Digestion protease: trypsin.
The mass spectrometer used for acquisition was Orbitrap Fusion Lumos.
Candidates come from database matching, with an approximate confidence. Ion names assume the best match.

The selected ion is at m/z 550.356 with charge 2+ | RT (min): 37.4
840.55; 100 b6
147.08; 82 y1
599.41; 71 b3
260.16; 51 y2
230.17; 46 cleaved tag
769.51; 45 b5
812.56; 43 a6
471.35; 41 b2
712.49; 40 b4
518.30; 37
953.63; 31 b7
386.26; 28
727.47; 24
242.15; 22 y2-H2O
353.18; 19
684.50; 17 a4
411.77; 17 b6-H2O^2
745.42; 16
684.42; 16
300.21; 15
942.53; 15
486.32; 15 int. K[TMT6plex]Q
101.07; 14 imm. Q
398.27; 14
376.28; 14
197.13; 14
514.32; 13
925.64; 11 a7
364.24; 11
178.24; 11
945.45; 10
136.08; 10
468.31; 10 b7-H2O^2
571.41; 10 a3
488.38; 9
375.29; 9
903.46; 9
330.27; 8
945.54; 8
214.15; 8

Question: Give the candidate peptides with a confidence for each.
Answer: LK[TMT6plex]QIGALQ [firm, 99%]

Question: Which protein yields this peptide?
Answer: Glutaredoxin-1 (GLRX, A0ABI7WSP4), residues 99 to 106.

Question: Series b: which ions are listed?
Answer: b2, b3, b4, b5, b6 and b7.

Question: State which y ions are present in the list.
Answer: y1 and y2.

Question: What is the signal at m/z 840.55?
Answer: Ion: b6. m/z: 840.55. Corresponds to the first 6 residues (LKQIGA), charge 1+.